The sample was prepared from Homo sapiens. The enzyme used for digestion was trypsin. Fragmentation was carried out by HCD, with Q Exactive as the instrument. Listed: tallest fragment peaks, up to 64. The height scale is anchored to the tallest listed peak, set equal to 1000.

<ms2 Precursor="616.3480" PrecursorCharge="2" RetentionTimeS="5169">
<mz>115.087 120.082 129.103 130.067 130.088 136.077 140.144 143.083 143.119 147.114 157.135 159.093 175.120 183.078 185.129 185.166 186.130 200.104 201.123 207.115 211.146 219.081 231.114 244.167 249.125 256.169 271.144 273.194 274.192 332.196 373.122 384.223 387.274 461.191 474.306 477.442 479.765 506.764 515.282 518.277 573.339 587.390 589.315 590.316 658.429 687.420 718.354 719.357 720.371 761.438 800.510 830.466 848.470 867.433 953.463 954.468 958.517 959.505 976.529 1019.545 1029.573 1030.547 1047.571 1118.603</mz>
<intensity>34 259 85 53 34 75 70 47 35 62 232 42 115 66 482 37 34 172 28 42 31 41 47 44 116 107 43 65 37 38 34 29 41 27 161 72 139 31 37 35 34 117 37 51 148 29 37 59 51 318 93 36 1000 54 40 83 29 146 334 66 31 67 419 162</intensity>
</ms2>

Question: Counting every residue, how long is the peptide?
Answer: Its length is 12 residues.

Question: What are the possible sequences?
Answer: LAAQSCALSLVR, 99%

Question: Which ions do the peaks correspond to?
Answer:
y1 +R	175.12
y2 +V	274.19
y3 +L	387.27
y4 +S	474.31
y5 +L	587.39
y6 +A	658.43
y7 +C	761.44
y8 +S	848.47
y9 +Q	976.53
y10 +A	1047.57
y11 +A	1118.60
b2 +LA	185.13
b3 +A	256.17
b4 +Q	384.22
b10	958.52
y8-H2O	830.47
y9-NH3	959.51
y9-H2O 2+	479.77
y10-NH3	1030.55
y10-H2O 2+	515.28
a2	157.14
AA-CO internal	115.09
AA internal	143.08
AQ internal	200.10
LS internal	201.12
AAQ internal	271.14